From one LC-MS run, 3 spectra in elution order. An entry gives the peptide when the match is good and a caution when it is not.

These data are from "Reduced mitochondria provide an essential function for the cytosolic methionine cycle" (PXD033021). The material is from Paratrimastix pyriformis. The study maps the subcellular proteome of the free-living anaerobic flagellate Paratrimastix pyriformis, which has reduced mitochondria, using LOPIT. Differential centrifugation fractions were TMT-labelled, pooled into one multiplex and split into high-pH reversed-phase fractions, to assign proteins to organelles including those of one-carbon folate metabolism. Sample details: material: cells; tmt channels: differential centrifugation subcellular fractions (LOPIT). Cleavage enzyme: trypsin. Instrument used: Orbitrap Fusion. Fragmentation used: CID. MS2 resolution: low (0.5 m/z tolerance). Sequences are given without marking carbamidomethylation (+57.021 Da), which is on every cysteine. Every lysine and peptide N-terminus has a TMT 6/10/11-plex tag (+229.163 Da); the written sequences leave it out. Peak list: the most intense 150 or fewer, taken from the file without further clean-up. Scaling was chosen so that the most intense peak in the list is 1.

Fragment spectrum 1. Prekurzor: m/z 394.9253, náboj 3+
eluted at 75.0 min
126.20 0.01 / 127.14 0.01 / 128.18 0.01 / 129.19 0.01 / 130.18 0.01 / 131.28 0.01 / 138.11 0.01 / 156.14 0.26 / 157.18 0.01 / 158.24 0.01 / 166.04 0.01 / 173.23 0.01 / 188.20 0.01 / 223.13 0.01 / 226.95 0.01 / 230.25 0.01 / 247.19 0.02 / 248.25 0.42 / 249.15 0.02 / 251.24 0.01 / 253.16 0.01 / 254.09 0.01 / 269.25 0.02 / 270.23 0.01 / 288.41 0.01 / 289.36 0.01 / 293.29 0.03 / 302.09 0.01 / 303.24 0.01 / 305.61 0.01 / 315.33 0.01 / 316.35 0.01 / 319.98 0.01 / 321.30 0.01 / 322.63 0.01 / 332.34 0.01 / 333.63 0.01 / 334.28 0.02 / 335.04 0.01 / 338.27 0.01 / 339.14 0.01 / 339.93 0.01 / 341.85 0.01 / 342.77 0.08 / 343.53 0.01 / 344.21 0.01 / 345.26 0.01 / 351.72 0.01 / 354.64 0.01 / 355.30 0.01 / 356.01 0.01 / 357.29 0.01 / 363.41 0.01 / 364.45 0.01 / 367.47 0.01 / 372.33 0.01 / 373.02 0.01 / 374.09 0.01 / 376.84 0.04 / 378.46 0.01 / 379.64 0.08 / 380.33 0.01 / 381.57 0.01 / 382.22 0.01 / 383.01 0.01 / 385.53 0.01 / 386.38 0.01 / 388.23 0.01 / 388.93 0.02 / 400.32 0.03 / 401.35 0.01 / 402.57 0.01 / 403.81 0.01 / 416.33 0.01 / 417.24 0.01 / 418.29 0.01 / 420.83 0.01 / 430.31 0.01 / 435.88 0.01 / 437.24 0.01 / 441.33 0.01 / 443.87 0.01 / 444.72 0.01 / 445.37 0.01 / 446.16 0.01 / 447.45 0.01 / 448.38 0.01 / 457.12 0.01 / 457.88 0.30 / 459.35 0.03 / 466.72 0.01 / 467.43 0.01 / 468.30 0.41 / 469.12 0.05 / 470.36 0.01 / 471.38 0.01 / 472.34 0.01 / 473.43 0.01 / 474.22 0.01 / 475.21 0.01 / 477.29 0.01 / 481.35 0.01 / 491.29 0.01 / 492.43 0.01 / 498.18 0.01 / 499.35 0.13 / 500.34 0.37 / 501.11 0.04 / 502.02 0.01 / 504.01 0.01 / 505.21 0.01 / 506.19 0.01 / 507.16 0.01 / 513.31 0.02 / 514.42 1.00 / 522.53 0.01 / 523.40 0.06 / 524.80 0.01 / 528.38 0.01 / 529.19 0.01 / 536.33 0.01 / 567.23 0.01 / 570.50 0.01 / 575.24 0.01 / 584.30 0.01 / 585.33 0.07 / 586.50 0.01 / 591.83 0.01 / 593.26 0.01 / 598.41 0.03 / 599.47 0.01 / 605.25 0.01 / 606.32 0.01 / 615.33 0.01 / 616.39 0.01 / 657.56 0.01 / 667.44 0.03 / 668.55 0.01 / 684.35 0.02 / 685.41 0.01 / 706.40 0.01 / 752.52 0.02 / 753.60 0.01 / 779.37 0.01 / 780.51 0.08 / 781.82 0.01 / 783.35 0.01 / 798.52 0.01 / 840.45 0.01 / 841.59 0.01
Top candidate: unidentified

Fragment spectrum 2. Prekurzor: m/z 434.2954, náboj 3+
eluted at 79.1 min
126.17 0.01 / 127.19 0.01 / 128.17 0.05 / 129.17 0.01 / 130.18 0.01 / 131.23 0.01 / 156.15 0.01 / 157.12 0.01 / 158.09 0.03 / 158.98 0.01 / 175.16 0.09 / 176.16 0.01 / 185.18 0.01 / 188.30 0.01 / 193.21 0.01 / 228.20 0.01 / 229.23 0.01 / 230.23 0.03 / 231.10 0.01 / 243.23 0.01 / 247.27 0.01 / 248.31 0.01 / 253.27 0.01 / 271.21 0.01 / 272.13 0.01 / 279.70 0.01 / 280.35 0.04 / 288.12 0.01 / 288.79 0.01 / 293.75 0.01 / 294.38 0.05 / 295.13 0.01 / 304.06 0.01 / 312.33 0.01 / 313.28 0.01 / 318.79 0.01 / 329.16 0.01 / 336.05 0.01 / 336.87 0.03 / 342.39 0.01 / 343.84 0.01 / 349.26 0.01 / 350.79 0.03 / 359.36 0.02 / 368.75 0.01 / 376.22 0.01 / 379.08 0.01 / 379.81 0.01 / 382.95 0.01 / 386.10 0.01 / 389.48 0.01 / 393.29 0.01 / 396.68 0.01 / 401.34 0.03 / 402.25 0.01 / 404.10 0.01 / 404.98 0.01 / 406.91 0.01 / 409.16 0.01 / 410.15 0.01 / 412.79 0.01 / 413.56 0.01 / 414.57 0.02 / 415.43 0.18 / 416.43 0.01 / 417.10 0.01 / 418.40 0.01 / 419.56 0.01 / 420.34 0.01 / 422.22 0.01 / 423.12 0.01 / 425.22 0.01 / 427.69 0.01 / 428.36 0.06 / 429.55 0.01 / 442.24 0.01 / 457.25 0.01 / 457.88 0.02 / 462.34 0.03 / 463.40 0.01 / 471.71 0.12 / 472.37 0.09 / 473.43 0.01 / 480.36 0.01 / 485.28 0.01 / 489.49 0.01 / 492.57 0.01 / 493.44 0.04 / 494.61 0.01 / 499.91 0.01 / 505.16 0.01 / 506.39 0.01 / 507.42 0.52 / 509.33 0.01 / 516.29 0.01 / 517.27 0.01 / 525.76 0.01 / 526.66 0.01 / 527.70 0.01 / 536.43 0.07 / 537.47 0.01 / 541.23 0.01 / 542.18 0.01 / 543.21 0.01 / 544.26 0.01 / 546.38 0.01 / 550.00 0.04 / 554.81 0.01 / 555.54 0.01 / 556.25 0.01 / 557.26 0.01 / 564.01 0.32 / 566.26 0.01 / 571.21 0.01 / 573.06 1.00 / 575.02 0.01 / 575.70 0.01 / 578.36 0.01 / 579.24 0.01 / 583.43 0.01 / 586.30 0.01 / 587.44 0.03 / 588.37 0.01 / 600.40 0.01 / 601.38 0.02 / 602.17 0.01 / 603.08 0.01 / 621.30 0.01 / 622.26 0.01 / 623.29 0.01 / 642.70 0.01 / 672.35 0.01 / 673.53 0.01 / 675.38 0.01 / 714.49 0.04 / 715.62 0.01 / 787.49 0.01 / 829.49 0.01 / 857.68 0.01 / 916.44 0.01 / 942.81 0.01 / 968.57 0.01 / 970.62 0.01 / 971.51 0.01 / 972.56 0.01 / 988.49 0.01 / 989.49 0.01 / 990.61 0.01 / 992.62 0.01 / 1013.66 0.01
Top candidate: KELIAIR
How sure: probable
Mods: only the fixed ones; Precursor error: -0.0 ppm; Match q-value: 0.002; Protein match: Ubiquitin-conjugating enzyme E2 D2B (PAPYR_2329, A0ABQ8UQ58); Species: Paratrimastix pyriformis; Residues the ladder does not order: E2-L3
Peak labels: {"507.42": "b5^2", "564.01": "b6^2", "415.43": "b3^2", "471.71": "b4^2", "472.37": "y4", "175.16": "y1", "428.36": "precursor-H2O^3", "294.38": "b1^2", "714.49": "y6", "587.44": "b1", "158.09": "y1-NH3", "473.43": "y4 13C", "588.37": "b1 13C", "715.62": "y6 13C"}

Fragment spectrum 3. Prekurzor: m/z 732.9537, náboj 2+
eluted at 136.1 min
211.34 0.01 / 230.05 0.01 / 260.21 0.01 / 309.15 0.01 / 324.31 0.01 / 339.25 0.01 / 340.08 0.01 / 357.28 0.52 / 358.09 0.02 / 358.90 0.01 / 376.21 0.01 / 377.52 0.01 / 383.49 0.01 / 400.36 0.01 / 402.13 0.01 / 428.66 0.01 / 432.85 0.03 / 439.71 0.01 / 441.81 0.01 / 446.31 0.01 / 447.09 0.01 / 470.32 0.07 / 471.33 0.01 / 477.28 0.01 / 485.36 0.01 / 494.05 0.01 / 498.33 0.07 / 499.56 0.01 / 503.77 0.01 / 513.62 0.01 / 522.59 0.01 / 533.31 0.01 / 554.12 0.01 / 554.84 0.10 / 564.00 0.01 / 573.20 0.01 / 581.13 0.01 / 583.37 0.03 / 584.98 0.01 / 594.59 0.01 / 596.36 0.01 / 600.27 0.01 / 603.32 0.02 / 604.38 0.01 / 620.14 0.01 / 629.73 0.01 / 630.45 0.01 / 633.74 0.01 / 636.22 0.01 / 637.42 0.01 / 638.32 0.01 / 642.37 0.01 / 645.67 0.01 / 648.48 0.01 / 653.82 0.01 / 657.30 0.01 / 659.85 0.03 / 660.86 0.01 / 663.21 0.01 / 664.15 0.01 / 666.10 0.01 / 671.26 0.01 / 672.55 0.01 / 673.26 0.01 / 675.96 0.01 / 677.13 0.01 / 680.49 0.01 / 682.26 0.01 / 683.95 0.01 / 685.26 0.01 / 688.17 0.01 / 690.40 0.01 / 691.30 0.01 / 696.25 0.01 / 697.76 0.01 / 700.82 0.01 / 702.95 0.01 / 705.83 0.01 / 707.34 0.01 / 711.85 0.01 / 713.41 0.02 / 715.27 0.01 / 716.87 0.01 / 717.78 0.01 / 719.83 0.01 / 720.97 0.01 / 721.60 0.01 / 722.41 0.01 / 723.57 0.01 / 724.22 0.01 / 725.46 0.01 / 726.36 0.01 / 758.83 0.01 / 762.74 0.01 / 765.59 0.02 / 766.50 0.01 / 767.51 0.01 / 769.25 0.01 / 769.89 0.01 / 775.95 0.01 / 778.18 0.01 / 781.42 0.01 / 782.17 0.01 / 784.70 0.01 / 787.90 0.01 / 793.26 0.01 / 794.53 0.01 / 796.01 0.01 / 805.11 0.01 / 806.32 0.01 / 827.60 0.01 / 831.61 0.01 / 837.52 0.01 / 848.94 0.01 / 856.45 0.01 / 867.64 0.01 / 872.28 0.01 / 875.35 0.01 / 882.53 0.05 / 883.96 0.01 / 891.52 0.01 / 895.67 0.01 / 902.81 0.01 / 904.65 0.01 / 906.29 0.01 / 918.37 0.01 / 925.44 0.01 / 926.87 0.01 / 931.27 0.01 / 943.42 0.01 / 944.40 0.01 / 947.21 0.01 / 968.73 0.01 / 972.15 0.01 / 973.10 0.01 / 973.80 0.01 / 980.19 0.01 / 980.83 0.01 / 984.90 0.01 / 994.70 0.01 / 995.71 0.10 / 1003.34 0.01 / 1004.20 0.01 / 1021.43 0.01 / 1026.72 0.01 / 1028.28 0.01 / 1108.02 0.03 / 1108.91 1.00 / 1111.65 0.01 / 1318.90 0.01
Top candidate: AVAPQSVIIPIQ
How sure: secure
Mods: only the fixed ones; Precursor error: +0.9 ppm; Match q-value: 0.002; Residues the ladder does not order: A1-V7, P10-Q12
Peak labels: {"1108.91": "b9", "357.28": "y3", "995.71": "b8", "470.32": "y4", "882.53": "b7", "583.37": "y5", "358.09": "y3 13C"}